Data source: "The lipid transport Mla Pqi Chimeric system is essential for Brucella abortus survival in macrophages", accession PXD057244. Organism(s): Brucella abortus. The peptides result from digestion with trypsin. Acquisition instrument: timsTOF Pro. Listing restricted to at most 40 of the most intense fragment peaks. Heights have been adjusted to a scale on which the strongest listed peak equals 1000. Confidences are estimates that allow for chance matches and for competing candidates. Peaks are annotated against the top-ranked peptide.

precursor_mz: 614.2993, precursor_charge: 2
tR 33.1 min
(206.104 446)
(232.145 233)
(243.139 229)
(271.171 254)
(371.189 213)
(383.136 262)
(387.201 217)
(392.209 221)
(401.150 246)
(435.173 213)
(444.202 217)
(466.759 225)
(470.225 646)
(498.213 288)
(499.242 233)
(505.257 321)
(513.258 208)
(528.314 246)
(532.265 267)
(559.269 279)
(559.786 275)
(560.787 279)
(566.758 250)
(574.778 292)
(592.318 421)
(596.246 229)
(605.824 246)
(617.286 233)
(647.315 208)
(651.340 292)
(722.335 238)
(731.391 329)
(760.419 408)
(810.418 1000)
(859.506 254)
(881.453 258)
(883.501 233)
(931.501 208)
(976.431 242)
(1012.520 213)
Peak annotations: b4-NH3+ at 401.150 | y5-CH4SO+ at 528.314 | y5+ at 592.318 | y7+ at 810.418 | y8+ at 881.453
Candidates: {"NTMAAFANM[Oxidation]LK": "90%"}
PTMs: oxidation on M9; Calculated monoisotopic mass: 1226.5788 Da; Error: +4.3 ppm; Matched intensity: 19%; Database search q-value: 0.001; From protein: Oligopeptide ABC transporter, periplasmic oligopeptide-binding protein (BruAb2_0685, Q577U2); Residues the ladder does not order: N1-M3, A5-F6, A7-K11